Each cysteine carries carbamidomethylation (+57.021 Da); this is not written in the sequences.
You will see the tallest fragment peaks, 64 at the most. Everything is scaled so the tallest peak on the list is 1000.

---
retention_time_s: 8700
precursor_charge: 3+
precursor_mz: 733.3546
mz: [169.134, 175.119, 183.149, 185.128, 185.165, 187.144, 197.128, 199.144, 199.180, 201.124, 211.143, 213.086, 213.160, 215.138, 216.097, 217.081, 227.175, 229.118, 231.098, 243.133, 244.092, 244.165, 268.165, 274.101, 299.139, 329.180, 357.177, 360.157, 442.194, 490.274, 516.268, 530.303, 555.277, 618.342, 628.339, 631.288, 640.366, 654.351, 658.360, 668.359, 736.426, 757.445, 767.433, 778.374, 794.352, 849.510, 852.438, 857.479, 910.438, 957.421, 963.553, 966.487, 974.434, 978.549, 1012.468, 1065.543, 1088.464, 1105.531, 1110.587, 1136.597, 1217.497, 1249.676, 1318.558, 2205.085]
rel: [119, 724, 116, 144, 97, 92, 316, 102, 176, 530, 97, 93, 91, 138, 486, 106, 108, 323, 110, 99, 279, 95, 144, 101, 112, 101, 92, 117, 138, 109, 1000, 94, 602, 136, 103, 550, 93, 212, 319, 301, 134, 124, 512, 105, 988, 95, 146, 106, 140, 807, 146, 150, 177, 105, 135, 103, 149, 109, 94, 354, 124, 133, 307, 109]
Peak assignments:
175.119: y1 +R
516.268: y4 +GFH
631.288: y5 +D
794.352: y6 +Y
957.421: y7 +Y
1088.464: y8 +M
1217.497: y9 +E
1318.558: y10 +T
211.143: b2 +IP
555.277: b5 +TDQ
668.359: b6 +I
767.433: b7 +V
1110.587: b10 +LTE
1012.468: b17^2+
963.553: b9-18
183.149: a2
640.366: a6
185.165: internal IV-28
187.144: internal LT-28
197.128: internal LT-18
213.086: internal TE-18
213.160: internal IV
215.138: internal LT
216.097: internal DQ-28
217.081: internal TD
231.098: internal TE
244.092: internal DQ
357.177: internal DQI
442.194: internal PTDQ
Interpretation: IPTDQIVLTEMYYDGFHR (very strong, 99%)
PTMs: none | Monoisotopic mass: 2197.0514 Da | Precursor error: -4.3 ppm | Matched intensity: 62% | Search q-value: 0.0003 | From protein: ubiquitinyl hydrolase 1 (Usp31, E9Q6Y8) | Position in protein: 353-370 | Protein's organism: Mus musculus

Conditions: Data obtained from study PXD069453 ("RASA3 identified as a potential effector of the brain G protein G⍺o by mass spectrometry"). The sample was prepared from Mus musculus. The proteins were cleaved with trypsin. The mass spectrometer used was Q Exactive Plus, with HCD as the fragmentation method.